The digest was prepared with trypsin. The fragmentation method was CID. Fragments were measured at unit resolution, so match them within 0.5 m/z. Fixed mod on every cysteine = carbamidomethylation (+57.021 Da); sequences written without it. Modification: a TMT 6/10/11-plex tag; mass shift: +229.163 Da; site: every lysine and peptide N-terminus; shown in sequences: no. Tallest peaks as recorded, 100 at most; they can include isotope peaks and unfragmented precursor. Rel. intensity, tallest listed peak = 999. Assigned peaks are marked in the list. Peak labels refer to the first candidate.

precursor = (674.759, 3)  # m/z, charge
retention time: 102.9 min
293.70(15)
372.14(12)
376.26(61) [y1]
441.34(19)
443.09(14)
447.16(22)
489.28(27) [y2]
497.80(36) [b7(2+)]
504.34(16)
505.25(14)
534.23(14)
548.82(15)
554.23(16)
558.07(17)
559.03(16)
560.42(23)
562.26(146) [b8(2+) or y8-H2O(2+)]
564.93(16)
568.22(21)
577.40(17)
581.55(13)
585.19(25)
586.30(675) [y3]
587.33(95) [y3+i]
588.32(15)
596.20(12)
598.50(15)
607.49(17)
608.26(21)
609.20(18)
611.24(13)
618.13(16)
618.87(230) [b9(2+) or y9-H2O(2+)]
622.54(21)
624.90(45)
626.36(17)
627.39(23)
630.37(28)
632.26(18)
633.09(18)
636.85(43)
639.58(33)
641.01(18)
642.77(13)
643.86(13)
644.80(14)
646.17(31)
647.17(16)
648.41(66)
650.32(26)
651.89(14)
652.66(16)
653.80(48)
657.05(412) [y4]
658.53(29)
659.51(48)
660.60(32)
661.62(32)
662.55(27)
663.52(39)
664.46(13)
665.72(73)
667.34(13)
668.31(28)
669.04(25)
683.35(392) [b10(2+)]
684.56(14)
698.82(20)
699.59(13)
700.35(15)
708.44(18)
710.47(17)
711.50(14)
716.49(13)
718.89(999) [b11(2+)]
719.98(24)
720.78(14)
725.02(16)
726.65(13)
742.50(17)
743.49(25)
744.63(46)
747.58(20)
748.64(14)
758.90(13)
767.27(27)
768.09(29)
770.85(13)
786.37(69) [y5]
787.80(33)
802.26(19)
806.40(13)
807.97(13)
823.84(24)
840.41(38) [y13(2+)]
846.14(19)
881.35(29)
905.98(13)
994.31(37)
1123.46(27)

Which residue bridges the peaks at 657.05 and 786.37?
Measured gap 129.32 versus residue mass 129.04: a match to glutamate (E).

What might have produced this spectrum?
1. LSQPILLELEAPLK	very strong